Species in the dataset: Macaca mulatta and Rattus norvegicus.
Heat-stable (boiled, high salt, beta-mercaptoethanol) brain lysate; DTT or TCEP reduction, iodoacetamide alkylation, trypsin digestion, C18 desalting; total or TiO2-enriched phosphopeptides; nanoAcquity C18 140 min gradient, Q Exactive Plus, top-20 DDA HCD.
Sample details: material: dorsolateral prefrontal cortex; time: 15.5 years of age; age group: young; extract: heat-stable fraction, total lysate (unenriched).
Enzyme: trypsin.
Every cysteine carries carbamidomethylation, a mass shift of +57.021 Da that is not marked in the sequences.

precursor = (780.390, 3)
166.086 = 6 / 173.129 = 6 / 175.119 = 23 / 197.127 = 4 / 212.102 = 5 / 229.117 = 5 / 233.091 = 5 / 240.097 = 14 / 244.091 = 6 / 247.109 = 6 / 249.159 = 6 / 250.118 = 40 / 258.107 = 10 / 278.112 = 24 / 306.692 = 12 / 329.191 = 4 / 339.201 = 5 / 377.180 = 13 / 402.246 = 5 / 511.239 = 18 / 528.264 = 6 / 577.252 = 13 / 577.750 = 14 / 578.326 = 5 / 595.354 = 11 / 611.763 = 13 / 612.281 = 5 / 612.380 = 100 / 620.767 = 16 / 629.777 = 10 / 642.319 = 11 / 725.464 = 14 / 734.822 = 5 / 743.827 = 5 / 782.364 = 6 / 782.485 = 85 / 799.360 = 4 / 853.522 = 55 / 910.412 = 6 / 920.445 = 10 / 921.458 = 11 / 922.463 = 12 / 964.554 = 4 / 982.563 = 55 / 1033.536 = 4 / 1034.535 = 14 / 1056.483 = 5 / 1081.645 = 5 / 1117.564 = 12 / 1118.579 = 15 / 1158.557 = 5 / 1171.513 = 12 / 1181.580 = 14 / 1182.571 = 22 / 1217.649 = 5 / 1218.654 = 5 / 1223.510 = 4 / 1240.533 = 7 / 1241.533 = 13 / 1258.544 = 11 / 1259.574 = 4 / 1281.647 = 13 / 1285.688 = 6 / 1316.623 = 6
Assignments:
* 612.380 = y5
* 782.485 = y7
* 853.522 = y8
* 982.563 = y9
* 175.119 = y1
* 511.239 = b4-NH3
* 620.767 = b11-H2O++
* 240.097 = QE-H2O internal
* 725.464 = y6
* 577.750 = b10-NH3++
* 577.252 = b10-H2O++
* 306.692 = y5++
* 1171.513 = b10
* 1258.544 = b11
* 595.354 = y5-NH3
* 258.107 = QE internal
* 629.777 = b11++
* 1240.533 = b11-H2O
* 910.412 = b8-NH3
* 528.264 = b4
* 782.364 = b7-NH3
* 1056.483 = b9
* 743.827 = b13++
* 229.117 = VE internal
* 734.822 = b13-H2O++
* 1081.645 = y10
* 402.246 = y3
* 339.201 = PLQ internal
* 964.554 = y9-H2O
Peptide candidates:
1) QGWRPSSQEDSVEAGLPLQVR (probable)
Modified residues: none; Formula: C100H159N31O34; Calculated mass: 2338.1666 Da; Backbone bonds with an ion: 11 of 20; Measured neutral mass: 2338.148 Da; Stretches of unproven order: Q1-R4, P5-E9, P17-L18, Q19-V20